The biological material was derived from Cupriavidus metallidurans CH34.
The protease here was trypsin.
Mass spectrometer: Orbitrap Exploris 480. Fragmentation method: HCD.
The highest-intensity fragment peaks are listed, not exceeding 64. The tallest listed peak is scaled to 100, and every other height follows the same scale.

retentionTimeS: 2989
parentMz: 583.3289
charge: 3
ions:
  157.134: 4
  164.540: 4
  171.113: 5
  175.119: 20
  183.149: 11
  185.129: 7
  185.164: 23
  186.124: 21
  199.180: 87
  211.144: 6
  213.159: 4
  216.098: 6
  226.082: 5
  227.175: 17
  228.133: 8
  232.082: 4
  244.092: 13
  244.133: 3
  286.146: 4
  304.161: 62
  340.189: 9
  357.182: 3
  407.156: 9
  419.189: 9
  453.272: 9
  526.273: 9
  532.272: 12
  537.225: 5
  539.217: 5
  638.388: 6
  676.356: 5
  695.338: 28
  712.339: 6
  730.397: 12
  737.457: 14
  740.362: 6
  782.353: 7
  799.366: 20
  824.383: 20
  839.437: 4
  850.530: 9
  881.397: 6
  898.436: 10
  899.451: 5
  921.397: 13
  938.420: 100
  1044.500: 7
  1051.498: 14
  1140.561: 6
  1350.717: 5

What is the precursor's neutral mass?
In daltons, 1746.965, from (m/z − 1.00728) × 3.

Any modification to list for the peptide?
None.

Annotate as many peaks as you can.
y4 at 526.273; y6 +AD at 712.339; y7 +S at 799.366; y8 +V at 898.436; y10 +EL at 1140.561; y12 +PI at 1350.717; b2 +VL at 213.159; b7 at 737.457; b8 +L at 850.530; y2-17 at 244.133; y7-17 at 782.353; y8-17 at 881.397; a2 at 185.164

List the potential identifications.
VLGKPIELVSADHQNK
Probability: 99%
Alternative assignments: n/a

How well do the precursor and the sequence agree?
Referenced to the computed m/z of 583.3282, the error is +1.2 ppm.

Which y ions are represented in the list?
y4, y6, y7, y8, y10 and y12.